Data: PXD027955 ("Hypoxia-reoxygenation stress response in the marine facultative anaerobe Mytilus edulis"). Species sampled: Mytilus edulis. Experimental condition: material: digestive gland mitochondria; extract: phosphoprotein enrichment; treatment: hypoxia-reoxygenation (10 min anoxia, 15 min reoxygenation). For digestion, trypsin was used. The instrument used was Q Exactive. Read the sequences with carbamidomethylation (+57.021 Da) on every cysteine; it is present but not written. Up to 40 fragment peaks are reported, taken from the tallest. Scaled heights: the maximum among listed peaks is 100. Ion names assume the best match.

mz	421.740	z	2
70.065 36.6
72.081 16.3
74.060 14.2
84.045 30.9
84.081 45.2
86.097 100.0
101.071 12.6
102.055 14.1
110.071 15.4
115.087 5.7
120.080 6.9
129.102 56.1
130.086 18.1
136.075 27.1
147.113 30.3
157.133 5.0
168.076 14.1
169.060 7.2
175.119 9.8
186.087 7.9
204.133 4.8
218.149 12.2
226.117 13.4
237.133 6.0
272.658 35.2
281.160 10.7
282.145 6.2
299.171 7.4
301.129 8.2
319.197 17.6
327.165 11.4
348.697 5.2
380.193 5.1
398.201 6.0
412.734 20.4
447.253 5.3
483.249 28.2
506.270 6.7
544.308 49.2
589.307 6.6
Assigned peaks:
147.113 y1
218.149 y2
319.197 y3
447.253 y4
544.308 y5
272.658 y5^2+
186.087 b2
299.171 b3
129.102 y1-H2O
130.086 y1-NH3
168.076 b2-H2O
169.060 b2-NH3
281.160 b3-H2O
282.145 b3-NH3
506.270 b5-H2O
101.071 a1
412.734 precursor-H2O^2+
226.117 internal PQ
327.165 internal PQT
398.201 internal PQTA
70.065 imm P
74.060 imm T
84.045 imm Q-NH3
84.081 imm K-NH3
86.097 imm L/I
Candidate sequences: {"QGLPQTAK": "99%"}
Modifications: none
Formula: C36H63N11O12
Explained intensity: 78%
Bonds covered: 6 of 7
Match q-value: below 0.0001
Neutral mass: 841.465 Da
Order taken from the database: Q1-G2